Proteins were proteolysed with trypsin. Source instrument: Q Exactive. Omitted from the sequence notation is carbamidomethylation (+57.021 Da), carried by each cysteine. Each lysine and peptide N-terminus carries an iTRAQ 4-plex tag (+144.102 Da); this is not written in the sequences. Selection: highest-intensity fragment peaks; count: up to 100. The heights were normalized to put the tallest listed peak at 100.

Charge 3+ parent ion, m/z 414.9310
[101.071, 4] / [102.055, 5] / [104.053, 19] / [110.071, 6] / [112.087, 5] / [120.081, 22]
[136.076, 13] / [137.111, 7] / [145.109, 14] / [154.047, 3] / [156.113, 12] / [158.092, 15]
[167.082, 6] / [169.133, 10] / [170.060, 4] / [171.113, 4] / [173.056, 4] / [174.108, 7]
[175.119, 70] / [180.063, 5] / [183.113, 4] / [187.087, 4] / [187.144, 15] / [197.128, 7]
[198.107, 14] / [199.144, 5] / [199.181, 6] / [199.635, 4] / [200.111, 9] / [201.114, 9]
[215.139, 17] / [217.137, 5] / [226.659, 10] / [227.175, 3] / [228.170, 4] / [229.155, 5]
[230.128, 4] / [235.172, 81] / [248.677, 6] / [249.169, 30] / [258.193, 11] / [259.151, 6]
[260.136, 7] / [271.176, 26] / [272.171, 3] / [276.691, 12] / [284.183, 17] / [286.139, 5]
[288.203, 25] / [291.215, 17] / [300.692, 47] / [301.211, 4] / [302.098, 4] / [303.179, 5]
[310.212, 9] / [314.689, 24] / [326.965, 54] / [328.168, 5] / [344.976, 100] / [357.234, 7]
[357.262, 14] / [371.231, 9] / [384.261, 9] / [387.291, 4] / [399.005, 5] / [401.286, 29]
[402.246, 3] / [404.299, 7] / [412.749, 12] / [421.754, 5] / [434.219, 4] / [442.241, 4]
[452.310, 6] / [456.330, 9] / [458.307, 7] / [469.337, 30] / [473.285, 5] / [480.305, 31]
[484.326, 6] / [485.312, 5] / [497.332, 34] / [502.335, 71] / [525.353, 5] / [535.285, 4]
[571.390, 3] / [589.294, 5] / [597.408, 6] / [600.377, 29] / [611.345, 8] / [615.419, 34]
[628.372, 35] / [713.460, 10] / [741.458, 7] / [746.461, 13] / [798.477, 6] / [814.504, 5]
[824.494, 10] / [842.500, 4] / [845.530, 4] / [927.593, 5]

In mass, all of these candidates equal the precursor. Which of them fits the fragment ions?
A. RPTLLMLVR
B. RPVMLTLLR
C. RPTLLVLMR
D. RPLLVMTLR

The answer is B, RPVMLTLLR. Matching b and y ions: 5 for A, 17 for B, 4 for C and 5 for D.

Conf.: very strong
Matched peaks: 175.119 [y1], 288.203 [y2], 401.286 [y3], 502.335 [y4], 615.419 [y5], 746.461 [y6], 845.530 [y7], 301.211 [b1], 199.635 [b2²⁺], 497.332 [b3], 249.169 [b3²⁺], 628.372 [b4], 314.689 [b4²⁺], 741.458 [b5], 371.231 [b5²⁺], 842.500 [b6], 421.754 [b6²⁺], 158.092 [y1-NH3], 271.176 [y2-NH3], 384.261 [y3-NH3], 484.326 [y4-H2O], 485.312 [y4-NH3], 597.408 [y5-H2O], 480.305 [b3-NH3], 611.345 [b4-NH3], 824.494 [b6-H2O], 412.749 [b6-H2O²⁺], 469.337 [a3], 600.377 [a4], 713.460 [a5], 814.504 [a6], 169.133 [internal PV-CO], 187.144 [internal LT-CO], 197.128 [internal PV], 199.181 [internal LL-CO], 215.139 [internal LT], 227.175 [internal LL], 328.168 [internal PVM], 104.053 [imm. M], 112.087 [imm. R-NH3], 145.109 [whole tag]